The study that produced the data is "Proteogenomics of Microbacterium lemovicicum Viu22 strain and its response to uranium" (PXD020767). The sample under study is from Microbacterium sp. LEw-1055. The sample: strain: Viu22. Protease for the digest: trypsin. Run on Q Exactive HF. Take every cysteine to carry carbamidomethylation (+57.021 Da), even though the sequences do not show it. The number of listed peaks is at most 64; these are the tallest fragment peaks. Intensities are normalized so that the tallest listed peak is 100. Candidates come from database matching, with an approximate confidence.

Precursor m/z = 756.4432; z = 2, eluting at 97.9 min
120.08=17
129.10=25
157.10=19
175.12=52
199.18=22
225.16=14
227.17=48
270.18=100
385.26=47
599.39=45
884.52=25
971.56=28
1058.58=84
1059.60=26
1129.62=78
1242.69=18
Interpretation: GVLLASSGIDLTPIR
Chance of being right: 99%
Modified residues: none | Explained intensity: 91% | Cleavages seen: 9 of 14 | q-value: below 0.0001 | Residues the ladder does not order: G1-V2, G8-D10, L11-T12, P13-I14
Assignments: a2 = 129.10, b2 = 157.10, y1 = 175.12, internal LL-CO = 199.18, internal LL = 227.17, b3 = 270.18, y3 = 385.26, y5 = 599.39, y8 = 884.52, y9 = 971.56, y10 = 1058.58, y11 = 1129.62, y12 = 1242.69